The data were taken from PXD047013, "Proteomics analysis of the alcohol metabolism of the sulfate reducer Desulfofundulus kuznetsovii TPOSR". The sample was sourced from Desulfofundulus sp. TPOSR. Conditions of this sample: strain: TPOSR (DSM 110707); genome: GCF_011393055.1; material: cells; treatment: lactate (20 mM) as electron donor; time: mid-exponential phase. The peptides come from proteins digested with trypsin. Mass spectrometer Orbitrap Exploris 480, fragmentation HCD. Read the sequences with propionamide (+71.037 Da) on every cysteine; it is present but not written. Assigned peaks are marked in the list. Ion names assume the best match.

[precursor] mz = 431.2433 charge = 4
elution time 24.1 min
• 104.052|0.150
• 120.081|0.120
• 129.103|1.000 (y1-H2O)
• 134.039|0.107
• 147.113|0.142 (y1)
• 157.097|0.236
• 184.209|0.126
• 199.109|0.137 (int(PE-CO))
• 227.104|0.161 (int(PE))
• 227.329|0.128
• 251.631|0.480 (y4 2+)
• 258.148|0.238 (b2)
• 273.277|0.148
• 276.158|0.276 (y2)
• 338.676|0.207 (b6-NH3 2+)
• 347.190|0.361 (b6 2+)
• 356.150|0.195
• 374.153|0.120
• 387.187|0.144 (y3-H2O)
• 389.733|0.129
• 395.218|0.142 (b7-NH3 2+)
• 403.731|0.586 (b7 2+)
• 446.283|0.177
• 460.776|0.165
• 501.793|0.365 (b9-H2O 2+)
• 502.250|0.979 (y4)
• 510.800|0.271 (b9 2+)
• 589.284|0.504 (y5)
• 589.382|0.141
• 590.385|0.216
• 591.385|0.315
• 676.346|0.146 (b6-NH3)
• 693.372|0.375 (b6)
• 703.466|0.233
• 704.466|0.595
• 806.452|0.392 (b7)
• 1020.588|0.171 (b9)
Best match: KEHGLQIITLSPEEK
ID confidence: very strong
Mass error: +4.7 ppm
Matched intensity: 68%
Backbone bonds with an ion: 8 of 14
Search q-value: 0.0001
Protein match: TRAP-type C4-dicarboxylate transport system, substrate-binding protein (SAMN02745219_00230, A0A1M6APT6)
Location: 296-310
Measured neutral mass: 1720.944 Da